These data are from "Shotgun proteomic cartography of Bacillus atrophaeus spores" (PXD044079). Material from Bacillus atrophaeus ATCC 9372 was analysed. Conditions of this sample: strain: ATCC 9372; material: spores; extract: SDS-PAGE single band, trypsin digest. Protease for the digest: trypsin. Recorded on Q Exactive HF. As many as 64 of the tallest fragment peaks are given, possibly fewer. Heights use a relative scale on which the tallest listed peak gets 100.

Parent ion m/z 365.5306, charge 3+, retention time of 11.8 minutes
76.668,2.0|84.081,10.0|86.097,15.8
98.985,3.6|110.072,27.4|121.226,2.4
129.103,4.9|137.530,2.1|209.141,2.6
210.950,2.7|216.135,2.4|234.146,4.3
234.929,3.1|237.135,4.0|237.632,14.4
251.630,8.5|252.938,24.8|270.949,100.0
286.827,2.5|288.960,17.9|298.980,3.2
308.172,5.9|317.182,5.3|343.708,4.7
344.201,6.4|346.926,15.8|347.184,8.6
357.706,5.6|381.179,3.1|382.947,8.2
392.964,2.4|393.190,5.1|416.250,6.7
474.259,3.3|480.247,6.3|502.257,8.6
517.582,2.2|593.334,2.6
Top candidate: HVQHLVM(ox)SK
Confidence: very high, 99%
PTMs: oxidation on M7; Error: -0.3 ppm; Intensity explained: 40%; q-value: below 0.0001; From protein: Spore membrane component (BATR1942_09340, A0ABM5LYI6); Residues: 148-156; Observed mass: 1093.570 Da; Order not shown by the fragments: H1-V2, Q3-H4, S8-K9
Ions assigned:
76.668,2.0 = unknown|84.081,10.0 = Imm-K-NH3|86.097,15.8 = Imm-L/I
98.985,3.6 = unknown|110.072,27.4 = Imm-H|121.226,2.4 = unknown
129.103,4.9 = y1-H2O+|137.530,2.1 = unknown|209.141,2.6 = a2+
210.950,2.7 = unknown|216.135,2.4 = y2-H2O+|234.146,4.3 = y2+
234.929,3.1 = unknown|237.135,4.0 = b2+|237.632,14.4 = unknown
251.630,8.5 = b4++|252.938,24.8 = unknown|270.949,100.0 = unknown
286.827,2.5 = unknown|288.960,17.9 = unknown|298.980,3.2 = unknown
308.172,5.9 = b5++|317.182,5.3 = y3-CH4SO+|343.708,4.7 = unknown
344.201,6.4 = prec-CH4SO+++|346.926,15.8 = unknown|347.184,8.6 = b3-H2O+
357.706,5.6 = b6++|381.179,3.1 = y3+|382.947,8.2 = unknown
392.964,2.4 = unknown|393.190,5.1 = unknown|416.250,6.7 = y4-CH4SO+
474.259,3.3 = a4+|480.247,6.3 = y4+|502.257,8.6 = b4+
517.582,2.2 = unknown|593.334,2.6 = y5+